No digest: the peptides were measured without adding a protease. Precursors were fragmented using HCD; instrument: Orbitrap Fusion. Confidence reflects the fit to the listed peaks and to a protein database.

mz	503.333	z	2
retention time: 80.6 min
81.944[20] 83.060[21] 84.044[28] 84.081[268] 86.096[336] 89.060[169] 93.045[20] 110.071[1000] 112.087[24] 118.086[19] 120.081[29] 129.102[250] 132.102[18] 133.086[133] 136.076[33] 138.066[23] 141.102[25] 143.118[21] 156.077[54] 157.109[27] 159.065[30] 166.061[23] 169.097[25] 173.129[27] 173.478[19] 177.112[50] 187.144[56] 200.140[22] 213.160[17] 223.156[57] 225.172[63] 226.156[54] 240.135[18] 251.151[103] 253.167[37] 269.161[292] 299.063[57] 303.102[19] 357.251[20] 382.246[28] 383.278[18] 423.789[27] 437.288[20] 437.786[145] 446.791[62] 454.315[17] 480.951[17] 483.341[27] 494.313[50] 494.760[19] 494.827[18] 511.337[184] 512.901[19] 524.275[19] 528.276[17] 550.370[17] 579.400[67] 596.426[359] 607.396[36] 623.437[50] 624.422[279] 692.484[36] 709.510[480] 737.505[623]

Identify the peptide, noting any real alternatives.
RLLAGILHL (85%); else RILAGILHL (15%)
Leucine and isoleucine cannot be told apart here.

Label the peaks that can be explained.
immonium H 110.071, b7 737.505, a7 709.510, a6 596.426, immonium L/I 86.096, y2 269.161, b6 624.422, b5 511.337, b8++ 437.786, y2-H2O 251.151, b5-NH3 494.313, b2-NH3 253.167, b6-NH3 607.396, y3 382.246, a5 483.341, immonium R-NH3 112.087, b4-NH3 437.288, b3 383.278, y1 132.102, b4 454.315

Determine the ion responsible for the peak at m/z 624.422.
What appears at m/z 624.422 is b6, namely the first 6 residues (RLLAGI), charge 1+.